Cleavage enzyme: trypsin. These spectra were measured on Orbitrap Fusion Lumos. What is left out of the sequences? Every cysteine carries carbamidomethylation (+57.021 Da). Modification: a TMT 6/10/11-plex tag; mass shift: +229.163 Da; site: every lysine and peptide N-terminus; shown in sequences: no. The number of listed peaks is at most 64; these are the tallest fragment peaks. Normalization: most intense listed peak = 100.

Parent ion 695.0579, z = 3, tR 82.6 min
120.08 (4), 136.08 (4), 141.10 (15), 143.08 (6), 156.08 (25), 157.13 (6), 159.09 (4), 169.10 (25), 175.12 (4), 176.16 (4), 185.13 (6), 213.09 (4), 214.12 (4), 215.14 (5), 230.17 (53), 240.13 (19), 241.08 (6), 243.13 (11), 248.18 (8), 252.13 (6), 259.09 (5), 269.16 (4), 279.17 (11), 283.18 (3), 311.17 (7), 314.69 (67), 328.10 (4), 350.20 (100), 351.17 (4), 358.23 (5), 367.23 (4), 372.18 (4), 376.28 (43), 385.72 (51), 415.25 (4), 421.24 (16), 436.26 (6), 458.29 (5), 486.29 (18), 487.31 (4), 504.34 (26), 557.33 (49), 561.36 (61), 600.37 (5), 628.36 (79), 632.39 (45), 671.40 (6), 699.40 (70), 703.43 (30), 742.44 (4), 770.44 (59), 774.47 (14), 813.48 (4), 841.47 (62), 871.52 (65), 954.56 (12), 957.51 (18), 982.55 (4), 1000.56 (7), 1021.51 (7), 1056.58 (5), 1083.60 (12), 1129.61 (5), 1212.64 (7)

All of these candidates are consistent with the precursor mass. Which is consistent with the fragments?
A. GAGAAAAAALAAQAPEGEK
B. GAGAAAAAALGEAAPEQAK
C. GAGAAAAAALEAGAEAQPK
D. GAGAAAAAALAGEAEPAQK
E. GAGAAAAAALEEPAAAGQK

Option E.

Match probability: 99%
Identified fragments:
* 141.10 = internal-PA-CO
* 143.08 = internal-AA
* 157.13 = internal-AL-CO
* 169.10 = internal-PA
* 185.13 = internal-AL
* 214.12 = internal-AAA
* 215.14 = internal-LE-CO
* 230.17 = whole tag
* 240.13 = internal-PAA
* 241.08 = internal-EE-H2O
* 243.13 = internal-LE
* 259.09 = internal-EE
* 311.17 = internal-PAAA
* 358.23 = b2
* 372.18 = internal-LEE
* 376.28 = y1
* 415.25 = b3
* 436.26 = y7^2
* 458.29 = a4
* 486.29 = b4
* 487.31 = y2-NH3
* 504.34 = y2
* 557.33 = b5
* 561.36 = y3
* 600.37 = a6
* 628.36 = b6
* 632.39 = y4
* 671.40 = a7
* 699.40 = b7
* 703.43 = y5
* 742.44 = a8
* 770.44 = b8
* 774.47 = y6
* 813.48 = a9
* 841.47 = b9
* 871.52 = y7
* 954.56 = b10
* 982.55 = y8-H2O
* 1000.56 = y8
* 1083.60 = b11
* 1129.61 = y9
* 1212.64 = b12